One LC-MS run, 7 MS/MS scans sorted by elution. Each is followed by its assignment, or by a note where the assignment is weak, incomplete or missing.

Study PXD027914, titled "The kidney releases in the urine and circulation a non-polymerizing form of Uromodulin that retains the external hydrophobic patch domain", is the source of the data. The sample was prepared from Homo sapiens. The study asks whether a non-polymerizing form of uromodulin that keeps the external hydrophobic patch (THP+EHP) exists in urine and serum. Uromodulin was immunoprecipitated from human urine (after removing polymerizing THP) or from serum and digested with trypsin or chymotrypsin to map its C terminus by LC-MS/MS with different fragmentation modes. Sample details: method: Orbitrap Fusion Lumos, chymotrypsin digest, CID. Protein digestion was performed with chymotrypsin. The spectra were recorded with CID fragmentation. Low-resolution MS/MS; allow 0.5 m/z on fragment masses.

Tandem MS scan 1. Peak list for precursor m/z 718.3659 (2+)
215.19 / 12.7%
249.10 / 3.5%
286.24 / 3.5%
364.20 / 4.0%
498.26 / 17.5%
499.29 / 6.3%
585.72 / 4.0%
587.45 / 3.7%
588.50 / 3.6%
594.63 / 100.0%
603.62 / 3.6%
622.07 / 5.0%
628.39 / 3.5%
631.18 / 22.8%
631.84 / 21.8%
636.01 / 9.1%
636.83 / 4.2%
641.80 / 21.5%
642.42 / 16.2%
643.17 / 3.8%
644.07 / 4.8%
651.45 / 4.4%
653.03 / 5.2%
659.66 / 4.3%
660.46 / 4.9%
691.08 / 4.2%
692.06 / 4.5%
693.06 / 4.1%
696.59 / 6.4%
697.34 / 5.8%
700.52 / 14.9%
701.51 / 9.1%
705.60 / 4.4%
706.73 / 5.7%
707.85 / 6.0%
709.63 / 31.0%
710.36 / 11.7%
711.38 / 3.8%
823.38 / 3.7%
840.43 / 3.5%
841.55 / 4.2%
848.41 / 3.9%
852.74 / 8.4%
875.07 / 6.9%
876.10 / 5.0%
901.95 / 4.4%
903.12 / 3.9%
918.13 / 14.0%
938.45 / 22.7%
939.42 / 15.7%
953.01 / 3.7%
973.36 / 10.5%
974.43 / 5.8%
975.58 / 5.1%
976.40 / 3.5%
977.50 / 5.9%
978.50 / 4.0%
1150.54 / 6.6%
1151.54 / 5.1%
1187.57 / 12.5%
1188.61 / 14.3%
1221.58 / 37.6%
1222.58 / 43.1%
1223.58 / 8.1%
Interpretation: TFPIHIGGDPDAPV, 99%
Marked peaks:
215.19 / 12.7% y2
249.10 / 3.5% b2
286.24 / 3.5% y3
364.20 / 4.0% none
498.26 / 17.5% y5
499.29 / 6.3% y5 isotope
585.72 / 4.0% none
587.45 / 3.7% none
588.50 / 3.6% none
594.63 / 100.0% y12(2+)
603.62 / 3.6% none
622.07 / 5.0% none
628.39 / 3.5% none
631.18 / 22.8% none
631.84 / 21.8% none
636.01 / 9.1% none
636.83 / 4.2% none
641.80 / 21.5% none
642.42 / 16.2% none
643.17 / 3.8% none
644.07 / 4.8% none
651.45 / 4.4% none
653.03 / 5.2% none
659.66 / 4.3% none
660.46 / 4.9% none
691.08 / 4.2% none
692.06 / 4.5% none
693.06 / 4.1% none
696.59 / 6.4% none
697.34 / 5.8% none
700.52 / 14.9% none
701.51 / 9.1% none
705.60 / 4.4% none
706.73 / 5.7% none
707.85 / 6.0% none
709.63 / 31.0% prec-18(2+)
710.36 / 11.7% none
711.38 / 3.8% none
823.38 / 3.7% b8
840.43 / 3.5% y9
841.55 / 4.2% none
848.41 / 3.9% none
852.74 / 8.4% none
875.07 / 6.9% none
876.10 / 5.0% none
901.95 / 4.4% none
903.12 / 3.9% none
918.13 / 14.0% none
938.45 / 22.7% b9
939.42 / 15.7% b9 isotope
953.01 / 3.7% none
973.36 / 10.5% none
974.43 / 5.8% none
975.58 / 5.1% none
976.40 / 3.5% none
977.50 / 5.9% y10
978.50 / 4.0% y10 isotope
1150.54 / 6.6% b11
1151.54 / 5.1% b11 isotope
1187.57 / 12.5% y12
1188.61 / 14.3% none
1221.58 / 37.6% b12
1222.58 / 43.1% none
1223.58 / 8.1% none

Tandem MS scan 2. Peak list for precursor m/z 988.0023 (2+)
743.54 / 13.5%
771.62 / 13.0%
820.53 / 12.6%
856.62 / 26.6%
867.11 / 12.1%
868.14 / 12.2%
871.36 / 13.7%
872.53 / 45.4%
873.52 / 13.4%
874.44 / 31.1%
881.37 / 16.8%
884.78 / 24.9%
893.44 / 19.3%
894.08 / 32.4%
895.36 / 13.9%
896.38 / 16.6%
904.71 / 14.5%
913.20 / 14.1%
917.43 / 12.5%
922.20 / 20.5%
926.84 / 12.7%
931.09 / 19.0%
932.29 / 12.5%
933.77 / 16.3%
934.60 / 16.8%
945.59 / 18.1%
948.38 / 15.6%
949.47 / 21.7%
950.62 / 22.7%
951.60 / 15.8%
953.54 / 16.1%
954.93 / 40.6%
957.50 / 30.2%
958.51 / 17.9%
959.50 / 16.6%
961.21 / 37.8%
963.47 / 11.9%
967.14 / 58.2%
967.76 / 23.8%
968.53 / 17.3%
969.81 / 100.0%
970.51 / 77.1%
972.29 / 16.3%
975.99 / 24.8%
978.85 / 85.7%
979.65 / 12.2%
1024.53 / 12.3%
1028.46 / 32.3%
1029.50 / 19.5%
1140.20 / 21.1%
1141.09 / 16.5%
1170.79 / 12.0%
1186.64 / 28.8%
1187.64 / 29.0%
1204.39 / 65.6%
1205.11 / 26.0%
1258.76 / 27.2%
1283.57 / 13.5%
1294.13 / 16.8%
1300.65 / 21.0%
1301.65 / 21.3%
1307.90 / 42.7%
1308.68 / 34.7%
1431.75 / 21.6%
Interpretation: WTDTGINPRIESSSLQGL at M+1, 55%
Marked peaks:
743.54 / 13.5% none
771.62 / 13.0% none
820.53 / 12.6% y8
856.62 / 26.6% none
867.11 / 12.1% none
868.14 / 12.2% none
871.36 / 13.7% none
872.53 / 45.4% none
873.52 / 13.4% none
874.44 / 31.1% none
881.37 / 16.8% none
884.78 / 24.9% none
893.44 / 19.3% none
894.08 / 32.4% none
895.36 / 13.9% none
896.38 / 16.6% none
904.71 / 14.5% none
913.20 / 14.1% none
917.43 / 12.5% none
922.20 / 20.5% none
926.84 / 12.7% none
931.09 / 19.0% none
932.29 / 12.5% none
933.77 / 16.3% none
934.60 / 16.8% none
945.59 / 18.1% none
948.38 / 15.6% none
949.47 / 21.7% none
950.62 / 22.7% none
951.60 / 15.8% none
953.54 / 16.1% none
954.93 / 40.6% none
957.50 / 30.2% none
958.51 / 17.9% none
959.50 / 16.6% none
961.21 / 37.8% none
963.47 / 11.9% none
967.14 / 58.2% none
967.76 / 23.8% none
968.53 / 17.3% none
969.81 / 100.0% none
970.51 / 77.1% none
972.29 / 16.3% none
975.99 / 24.8% none
978.85 / 85.7% prec-18(2+)
979.65 / 12.2% none
1024.53 / 12.3% b9-17
1028.46 / 32.3% none
1029.50 / 19.5% none
1140.20 / 21.1% none
1141.09 / 16.5% none
1170.79 / 12.0% none
1186.64 / 28.8% y11
1187.64 / 29.0% none
1204.39 / 65.6% none
1205.11 / 26.0% none
1258.76 / 27.2% none
1283.57 / 13.5% b11
1294.13 / 16.8% none
1300.65 / 21.0% y12
1301.65 / 21.3% y12 isotope
1307.90 / 42.7% none
1308.68 / 34.7% none
1431.75 / 21.6% none

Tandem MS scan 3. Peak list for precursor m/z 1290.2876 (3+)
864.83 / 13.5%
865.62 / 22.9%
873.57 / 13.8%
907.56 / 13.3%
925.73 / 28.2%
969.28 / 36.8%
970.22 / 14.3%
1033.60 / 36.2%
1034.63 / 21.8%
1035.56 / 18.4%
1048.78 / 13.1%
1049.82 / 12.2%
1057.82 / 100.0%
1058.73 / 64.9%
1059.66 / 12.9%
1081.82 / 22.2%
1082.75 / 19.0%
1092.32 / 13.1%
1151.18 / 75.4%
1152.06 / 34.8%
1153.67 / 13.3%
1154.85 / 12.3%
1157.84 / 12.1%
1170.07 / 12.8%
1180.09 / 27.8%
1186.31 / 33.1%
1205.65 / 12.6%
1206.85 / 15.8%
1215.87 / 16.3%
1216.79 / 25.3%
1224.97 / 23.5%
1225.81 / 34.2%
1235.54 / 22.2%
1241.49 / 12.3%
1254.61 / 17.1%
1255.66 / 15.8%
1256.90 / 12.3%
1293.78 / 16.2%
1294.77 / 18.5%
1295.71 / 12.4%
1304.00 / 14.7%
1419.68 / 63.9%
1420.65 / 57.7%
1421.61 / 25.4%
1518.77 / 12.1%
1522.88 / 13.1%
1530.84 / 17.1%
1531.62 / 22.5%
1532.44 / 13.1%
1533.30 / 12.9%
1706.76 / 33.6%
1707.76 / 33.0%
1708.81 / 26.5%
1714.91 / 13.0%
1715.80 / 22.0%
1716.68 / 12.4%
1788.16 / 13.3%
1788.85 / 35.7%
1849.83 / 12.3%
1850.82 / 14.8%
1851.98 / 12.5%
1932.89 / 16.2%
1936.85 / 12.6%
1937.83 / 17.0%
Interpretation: IQDIEGASAKDLC[+57.0215]SASSVVSPSFVPTGEKPC[+57.0215]EQVQF at M+1, 90%
Marked peaks:
864.83 / 13.5% none
865.62 / 22.9% none
873.57 / 13.8% none
907.56 / 13.3% y7
925.73 / 28.2% y16(2+)
969.28 / 36.8% y17(2+)
970.22 / 14.3% none
1033.60 / 36.2% none
1034.63 / 21.8% none
1035.56 / 18.4% none
1048.78 / 13.1% none
1049.82 / 12.2% none
1057.82 / 100.0% none
1058.73 / 64.9% none
1059.66 / 12.9% none
1081.82 / 22.2% none
1082.75 / 19.0% none
1092.32 / 13.1% none
1151.18 / 75.4% none
1152.06 / 34.8% none
1153.67 / 13.3% none
1154.85 / 12.3% none
1157.84 / 12.1% none
1170.07 / 12.8% none
1180.09 / 27.8% none
1186.31 / 33.1% none
1205.65 / 12.6% none
1206.85 / 15.8% none
1215.87 / 16.3% none
1216.79 / 25.3% none
1224.97 / 23.5% b24(2+) or y23-18(2+)
1225.81 / 34.2% none
1235.54 / 22.2% none
1241.49 / 12.3% b12
1254.61 / 17.1% none
1255.66 / 15.8% none
1256.90 / 12.3% none
1293.78 / 16.2% none
1294.77 / 18.5% none
1295.71 / 12.4% none
1304.00 / 14.7% none
1419.68 / 63.9% y12
1420.65 / 57.7% y12 isotope
1421.61 / 25.4% none
1518.77 / 12.1% y13
1522.88 / 13.1% none
1530.84 / 17.1% none
1531.62 / 22.5% none
1532.44 / 13.1% none
1533.30 / 12.9% none
1706.76 / 33.6% none
1707.76 / 33.0% none
1708.81 / 26.5% none
1714.91 / 13.0% none
1715.80 / 22.0% b17-18
1716.68 / 12.4% b17-18 isotope
1788.16 / 13.3% b34(2+)
1788.85 / 35.7% none
1849.83 / 12.3% y16
1850.82 / 14.8% y16 isotope
1851.98 / 12.5% none
1932.89 / 16.2% none
1936.85 / 12.6% y17
1937.83 / 17.0% y17 isotope

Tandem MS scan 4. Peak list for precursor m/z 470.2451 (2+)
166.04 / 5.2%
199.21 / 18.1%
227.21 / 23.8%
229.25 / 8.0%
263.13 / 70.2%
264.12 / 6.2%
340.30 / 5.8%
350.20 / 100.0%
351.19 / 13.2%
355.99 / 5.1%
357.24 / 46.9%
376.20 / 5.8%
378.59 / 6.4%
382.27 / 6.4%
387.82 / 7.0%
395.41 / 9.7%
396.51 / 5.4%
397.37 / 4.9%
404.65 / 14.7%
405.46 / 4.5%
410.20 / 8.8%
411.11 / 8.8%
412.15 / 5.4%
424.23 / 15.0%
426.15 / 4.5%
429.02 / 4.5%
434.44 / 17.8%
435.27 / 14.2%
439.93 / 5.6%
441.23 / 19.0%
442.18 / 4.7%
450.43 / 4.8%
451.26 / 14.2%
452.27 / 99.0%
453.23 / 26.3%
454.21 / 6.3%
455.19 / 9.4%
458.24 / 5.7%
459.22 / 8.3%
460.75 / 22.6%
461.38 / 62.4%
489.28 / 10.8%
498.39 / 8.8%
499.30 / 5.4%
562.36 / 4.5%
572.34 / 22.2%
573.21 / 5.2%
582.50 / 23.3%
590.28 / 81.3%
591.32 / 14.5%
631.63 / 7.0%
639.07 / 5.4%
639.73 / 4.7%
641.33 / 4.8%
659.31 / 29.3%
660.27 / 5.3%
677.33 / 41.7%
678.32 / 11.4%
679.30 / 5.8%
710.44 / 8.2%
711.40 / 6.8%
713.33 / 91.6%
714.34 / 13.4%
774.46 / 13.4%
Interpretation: IFN[+0.9840]LTSPF, 98%
Marked peaks:
166.04 / 5.2% y1
199.21 / 18.1% none
227.21 / 23.8% none
229.25 / 8.0% none
263.13 / 70.2% y2
264.12 / 6.2% none
340.30 / 5.8% none
350.20 / 100.0% y3
351.19 / 13.2% y3 isotope
355.99 / 5.1% none
357.24 / 46.9% none
376.20 / 5.8% b3
378.59 / 6.4% none
382.27 / 6.4% none
387.82 / 7.0% none
395.41 / 9.7% none
396.51 / 5.4% none
397.37 / 4.9% none
404.65 / 14.7% none
405.46 / 4.5% none
410.20 / 8.8% none
411.11 / 8.8% none
412.15 / 5.4% none
424.23 / 15.0% none
426.15 / 4.5% none
429.02 / 4.5% none
434.44 / 17.8% none
435.27 / 14.2% none
439.93 / 5.6% none
441.23 / 19.0% none
442.18 / 4.7% none
450.43 / 4.8% none
451.26 / 14.2% y4
452.27 / 99.0% none
453.23 / 26.3% none
454.21 / 6.3% none
455.19 / 9.4% none
458.24 / 5.7% none
459.22 / 8.3% none
460.75 / 22.6% none
461.38 / 62.4% prec-18(2+)
489.28 / 10.8% b4
498.39 / 8.8% none
499.30 / 5.4% none
562.36 / 4.5% a5
572.34 / 22.2% b5-18
573.21 / 5.2% none
582.50 / 23.3% none
590.28 / 81.3% b5
591.32 / 14.5% b5 isotope
631.63 / 7.0% none
639.07 / 5.4% none
639.73 / 4.7% none
641.33 / 4.8% none
659.31 / 29.3% b6-18
660.27 / 5.3% none
677.33 / 41.7% b6
678.32 / 11.4% b6 isotope
679.30 / 5.8% none
710.44 / 8.2% none
711.40 / 6.8% none
713.33 / 91.6% none
714.34 / 13.4% none
774.46 / 13.4% b7

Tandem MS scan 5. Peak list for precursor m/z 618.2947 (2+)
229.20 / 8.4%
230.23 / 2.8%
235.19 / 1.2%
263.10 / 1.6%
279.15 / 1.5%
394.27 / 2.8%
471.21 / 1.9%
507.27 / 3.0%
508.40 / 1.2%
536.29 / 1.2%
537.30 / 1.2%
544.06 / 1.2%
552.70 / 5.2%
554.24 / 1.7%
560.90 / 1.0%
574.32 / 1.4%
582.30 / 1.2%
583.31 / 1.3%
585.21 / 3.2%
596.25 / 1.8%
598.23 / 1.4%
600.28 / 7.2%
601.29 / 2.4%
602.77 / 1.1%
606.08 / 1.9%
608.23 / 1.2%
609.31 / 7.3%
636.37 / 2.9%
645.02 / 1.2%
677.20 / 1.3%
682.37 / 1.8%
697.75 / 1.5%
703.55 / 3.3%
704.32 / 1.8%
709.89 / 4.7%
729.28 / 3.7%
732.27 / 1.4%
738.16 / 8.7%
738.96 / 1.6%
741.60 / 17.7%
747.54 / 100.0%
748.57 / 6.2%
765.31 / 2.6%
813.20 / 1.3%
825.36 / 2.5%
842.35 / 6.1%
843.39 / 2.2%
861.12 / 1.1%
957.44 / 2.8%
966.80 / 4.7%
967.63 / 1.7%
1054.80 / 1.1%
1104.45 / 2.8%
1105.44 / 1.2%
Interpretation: DNLQQ[+0.9840]EIDFL, 95%
Marked peaks:
229.20 / 8.4% none
230.23 / 2.8% none
235.19 / 1.2% none
263.10 / 1.6% none
279.15 / 1.5% none
394.27 / 2.8% y3
471.21 / 1.9% none
507.27 / 3.0% y4
508.40 / 1.2% y4 isotope
536.29 / 1.2% none
537.30 / 1.2% none
544.06 / 1.2% none
552.70 / 5.2% none
554.24 / 1.7% none
560.90 / 1.0% none
574.32 / 1.4% none
582.30 / 1.2% none
583.31 / 1.3% none
585.21 / 3.2% none
596.25 / 1.8% none
598.23 / 1.4% none
600.28 / 7.2% b5
601.29 / 2.4% b5 isotope
602.77 / 1.1% none
606.08 / 1.9% none
608.23 / 1.2% none
609.31 / 7.3% prec-18(2+)
636.37 / 2.9% y5
645.02 / 1.2% none
677.20 / 1.3% none
682.37 / 1.8% none
697.75 / 1.5% none
703.55 / 3.3% none
704.32 / 1.8% none
709.89 / 4.7% none
729.28 / 3.7% b6
732.27 / 1.4% none
738.16 / 8.7% none
738.96 / 1.6% none
741.60 / 17.7% none
747.54 / 100.0% none
748.57 / 6.2% none
765.31 / 2.6% y6
813.20 / 1.3% none
825.36 / 2.5% b7-17
842.35 / 6.1% b7
843.39 / 2.2% b7 isotope
861.12 / 1.1% none
957.44 / 2.8% b8
966.80 / 4.7% none
967.63 / 1.7% none
1054.80 / 1.1% none
1104.45 / 2.8% b9
1105.44 / 1.2% b9 isotope

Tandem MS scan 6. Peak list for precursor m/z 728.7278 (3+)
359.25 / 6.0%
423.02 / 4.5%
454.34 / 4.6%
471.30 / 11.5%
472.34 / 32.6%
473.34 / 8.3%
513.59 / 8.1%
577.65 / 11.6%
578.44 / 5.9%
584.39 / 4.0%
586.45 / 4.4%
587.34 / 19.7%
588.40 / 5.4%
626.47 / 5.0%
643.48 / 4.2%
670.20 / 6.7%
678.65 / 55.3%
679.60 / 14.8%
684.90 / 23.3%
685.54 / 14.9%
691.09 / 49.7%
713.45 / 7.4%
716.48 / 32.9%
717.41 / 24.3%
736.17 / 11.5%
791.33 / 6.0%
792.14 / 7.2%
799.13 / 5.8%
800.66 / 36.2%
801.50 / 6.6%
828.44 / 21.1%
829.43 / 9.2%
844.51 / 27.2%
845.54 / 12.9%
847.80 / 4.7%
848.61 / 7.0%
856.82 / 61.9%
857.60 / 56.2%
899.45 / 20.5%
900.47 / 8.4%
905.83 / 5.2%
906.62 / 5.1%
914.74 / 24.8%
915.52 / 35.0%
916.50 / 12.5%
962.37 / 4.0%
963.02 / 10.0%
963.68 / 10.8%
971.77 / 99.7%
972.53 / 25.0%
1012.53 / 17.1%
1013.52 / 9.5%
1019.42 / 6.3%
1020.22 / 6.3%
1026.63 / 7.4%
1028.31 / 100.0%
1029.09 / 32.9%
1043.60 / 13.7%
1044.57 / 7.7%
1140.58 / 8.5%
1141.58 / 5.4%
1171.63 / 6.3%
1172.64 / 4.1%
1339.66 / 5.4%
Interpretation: KLNDLEDALQQAKEDLARL at M+1, 90%
Marked peaks:
359.25 / 6.0% y3
423.02 / 4.5% none
454.34 / 4.6% none
471.30 / 11.5% b4
472.34 / 32.6% y4
473.34 / 8.3% y4 isotope
513.59 / 8.1% none
577.65 / 11.6% none
578.44 / 5.9% none
584.39 / 4.0% b5
586.45 / 4.4% y10(2+)
587.34 / 19.7% y5
588.40 / 5.4% y5 isotope
626.47 / 5.0% none
643.48 / 4.2% none
670.20 / 6.7% none
678.65 / 55.3% y12(2+)
679.60 / 14.8% none
684.90 / 23.3% b18(3+)
685.54 / 14.9% none
691.09 / 49.7% none
713.45 / 7.4% b6
716.48 / 32.9% y6
717.41 / 24.3% none
736.17 / 11.5% y13(2+)
791.33 / 6.0% none
792.14 / 7.2% none
799.13 / 5.8% b14(2+)
800.66 / 36.2% y14(2+)
801.50 / 6.6% none
828.44 / 21.1% b7
829.43 / 9.2% b7 isotope
844.51 / 27.2% y7
845.54 / 12.9% y7 isotope
847.80 / 4.7% none
848.61 / 7.0% none
856.82 / 61.9% b15(2+) or y15(2+)
857.60 / 56.2% none
899.45 / 20.5% b8
900.47 / 8.4% b8 isotope
905.83 / 5.2% none
906.62 / 5.1% none
914.74 / 24.8% y16(2+)
915.52 / 35.0% y8
916.50 / 12.5% y8 isotope
962.37 / 4.0% none
963.02 / 10.0% none
963.68 / 10.8% none
971.77 / 99.7% y17(2+)
972.53 / 25.0% none
1012.53 / 17.1% b9
1013.52 / 9.5% b9 isotope
1019.42 / 6.3% none
1020.22 / 6.3% none
1026.63 / 7.4% none
1028.31 / 100.0% y18(2+)
1029.09 / 32.9% none
1043.60 / 13.7% y9
1044.57 / 7.7% y9 isotope
1140.58 / 8.5% b10
1141.58 / 5.4% b10 isotope
1171.63 / 6.3% y10
1172.64 / 4.1% y10 isotope
1339.66 / 5.4% b12

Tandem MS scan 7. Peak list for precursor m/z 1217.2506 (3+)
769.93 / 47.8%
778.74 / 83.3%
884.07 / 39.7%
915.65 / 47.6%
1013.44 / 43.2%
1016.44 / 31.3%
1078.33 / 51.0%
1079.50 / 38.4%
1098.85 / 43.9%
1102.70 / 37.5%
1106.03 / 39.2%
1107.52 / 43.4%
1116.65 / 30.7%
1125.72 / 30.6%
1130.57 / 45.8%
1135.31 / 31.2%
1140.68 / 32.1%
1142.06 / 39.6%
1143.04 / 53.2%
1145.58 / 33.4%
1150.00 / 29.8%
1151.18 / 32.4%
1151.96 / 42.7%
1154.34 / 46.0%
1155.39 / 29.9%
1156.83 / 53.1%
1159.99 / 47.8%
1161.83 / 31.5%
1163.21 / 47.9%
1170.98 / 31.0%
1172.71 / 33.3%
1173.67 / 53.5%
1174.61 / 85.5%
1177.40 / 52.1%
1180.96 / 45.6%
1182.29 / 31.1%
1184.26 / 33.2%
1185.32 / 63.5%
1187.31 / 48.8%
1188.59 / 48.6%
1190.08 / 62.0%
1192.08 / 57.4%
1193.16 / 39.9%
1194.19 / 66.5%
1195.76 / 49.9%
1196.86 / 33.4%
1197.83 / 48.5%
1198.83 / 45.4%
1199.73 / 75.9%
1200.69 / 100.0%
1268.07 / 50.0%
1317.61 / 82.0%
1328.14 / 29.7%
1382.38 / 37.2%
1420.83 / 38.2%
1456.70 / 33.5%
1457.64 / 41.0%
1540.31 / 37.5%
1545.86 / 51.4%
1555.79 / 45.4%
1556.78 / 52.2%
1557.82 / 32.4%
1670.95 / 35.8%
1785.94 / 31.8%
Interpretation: GISLNPEVKSNDAMVPIAGIQN[+0.9840]GLDVEFDDAEQY, 35%; alternatively GISLNPEVKSN[+0.9840]DAMVPIAGIQNGLDVEFDDAEQY, 25%; alternatively GISLN[+0.9840]PEVKSNDAMVPIAGIQNGLDVEFDDAEQY, 20%
The site of the modification is ambiguous.
Marked peaks, assuming the first:
769.93 / 47.8% none
778.74 / 83.3% none
884.07 / 39.7% none
915.65 / 47.6% none
1013.44 / 43.2% none
1016.44 / 31.3% y8
1078.33 / 51.0% none
1079.50 / 38.4% none
1098.85 / 43.9% none
1102.70 / 37.5% none
1106.03 / 39.2% none
1107.52 / 43.4% none
1116.65 / 30.7% none
1125.72 / 30.6% b22(2+)
1130.57 / 45.8% none
1135.31 / 31.2% none
1140.68 / 32.1% none
1142.06 / 39.6% none
1143.04 / 53.2% none
1145.58 / 33.4% none
1150.00 / 29.8% none
1151.18 / 32.4% none
1151.96 / 42.7% none
1154.34 / 46.0% b23(2+)
1155.39 / 29.9% none
1156.83 / 53.1% none
1159.99 / 47.8% none
1161.83 / 31.5% none
1163.21 / 47.9% none
1170.98 / 31.0% none
1172.71 / 33.3% none
1173.67 / 53.5% none
1174.61 / 85.5% none
1177.40 / 52.1% none
1180.96 / 45.6% none
1182.29 / 31.1% none
1184.26 / 33.2% none
1185.32 / 63.5% none
1187.31 / 48.8% none
1188.59 / 48.6% none
1190.08 / 62.0% none
1192.08 / 57.4% none
1193.16 / 39.9% none
1194.19 / 66.5% none
1195.76 / 49.9% none
1196.86 / 33.4% none
1197.83 / 48.5% none
1198.83 / 45.4% none
1199.73 / 75.9% none
1200.69 / 100.0% none
1268.07 / 50.0% b25(2+)
1317.61 / 82.0% b26(2+)
1328.14 / 29.7% none
1382.38 / 37.2% b27(2+)
1420.83 / 38.2% y26(2+)
1456.70 / 33.5% b14
1457.64 / 41.0% none
1540.31 / 37.5% none
1545.86 / 51.4% none
1555.79 / 45.4% b15
1556.78 / 52.2% b15 isotope
1557.82 / 32.4% none
1670.95 / 35.8% b32(2+)
1785.94 / 31.8% none